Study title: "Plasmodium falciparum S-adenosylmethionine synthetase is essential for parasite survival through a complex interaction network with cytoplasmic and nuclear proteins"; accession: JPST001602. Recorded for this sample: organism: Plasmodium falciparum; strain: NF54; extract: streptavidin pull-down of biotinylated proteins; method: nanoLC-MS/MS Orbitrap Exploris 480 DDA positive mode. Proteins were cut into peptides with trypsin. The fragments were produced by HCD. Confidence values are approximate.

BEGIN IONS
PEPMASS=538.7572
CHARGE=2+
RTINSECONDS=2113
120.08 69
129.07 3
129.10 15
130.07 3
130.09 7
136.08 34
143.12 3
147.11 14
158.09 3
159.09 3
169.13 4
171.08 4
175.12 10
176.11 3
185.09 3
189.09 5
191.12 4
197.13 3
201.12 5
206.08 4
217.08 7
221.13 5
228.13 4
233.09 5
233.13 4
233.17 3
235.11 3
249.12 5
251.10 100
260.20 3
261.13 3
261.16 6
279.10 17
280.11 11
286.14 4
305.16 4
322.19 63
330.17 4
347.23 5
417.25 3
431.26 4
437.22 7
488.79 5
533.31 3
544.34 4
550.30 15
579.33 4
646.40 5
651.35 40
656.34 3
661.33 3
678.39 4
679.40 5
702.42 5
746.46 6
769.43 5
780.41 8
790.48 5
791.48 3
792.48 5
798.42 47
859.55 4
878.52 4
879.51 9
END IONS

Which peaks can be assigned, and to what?
175.12 y1, 322.19 y2, 437.22 y3, 550.30 y4, 651.35 y5, 798.42 y6, 279.10 b2, 158.09 y1-NH3, 305.16 y2-NH3, 780.41 y6-H2O, 251.10 a2, 221.13 int(FT-CO), 249.12 int(FT), 330.17 int(TLD), 120.08 imm(F), 136.08 imm(Y)

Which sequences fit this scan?
DYFTLDFR (0.99)

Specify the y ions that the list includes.
y1, y2, y3, y4, y5 and y6.

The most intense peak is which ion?
At m/z 251.10 the ion is a2, which denotes the first 2 residues (DY), charge 1+, minus CO.